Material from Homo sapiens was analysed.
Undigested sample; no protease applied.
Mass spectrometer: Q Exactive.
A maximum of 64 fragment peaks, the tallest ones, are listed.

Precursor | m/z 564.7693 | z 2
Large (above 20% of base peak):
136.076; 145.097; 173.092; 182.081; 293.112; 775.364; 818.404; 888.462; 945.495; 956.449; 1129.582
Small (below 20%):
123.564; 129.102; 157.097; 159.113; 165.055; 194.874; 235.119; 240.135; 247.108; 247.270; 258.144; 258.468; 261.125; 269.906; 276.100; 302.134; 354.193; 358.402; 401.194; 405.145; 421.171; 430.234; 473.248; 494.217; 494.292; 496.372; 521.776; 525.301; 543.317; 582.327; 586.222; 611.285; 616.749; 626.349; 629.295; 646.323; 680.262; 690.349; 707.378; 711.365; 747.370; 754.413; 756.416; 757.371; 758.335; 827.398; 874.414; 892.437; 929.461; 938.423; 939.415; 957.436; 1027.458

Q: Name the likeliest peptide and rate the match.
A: TAEKIM[Oxidation]QEY
Posterior probability: 99%

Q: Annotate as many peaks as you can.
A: 136.08 -> imm(Y), 145.10 -> a2, 173.09 -> b2, 182.08 -> y1, 240.14 -> internal EK-H2O, 258.14 -> internal EK, 261.13 -> internal IM[Oxidation], 276.10 -> internal M[Oxidation]Q, 293.11 -> y2-H2O, 302.13 -> b3, 401.19 -> b7-NH3++, 405.15 -> internal M[Oxidation]QE, 421.17 -> y3-H2O, 430.23 -> b4, 525.30 -> b5-H2O, 543.32 -> b5, 586.22 -> y4, 626.35 -> b6-CH4SO, 690.35 -> b6, 754.41 -> b7-CH4SO, 818.40 -> b7, 827.40 -> y6, 892.44 -> y7-CH4SO, 938.42 -> y7-H2O, 939.42 -> y7-NH3, 956.45 -> y7, 1027.46 -> y8

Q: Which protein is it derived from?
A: NADH dehydrogenase [ubiquinone] 1 alpha subcomplex assembly factor 4 (NDUFAF4, Q9P032), residues 134 to 142.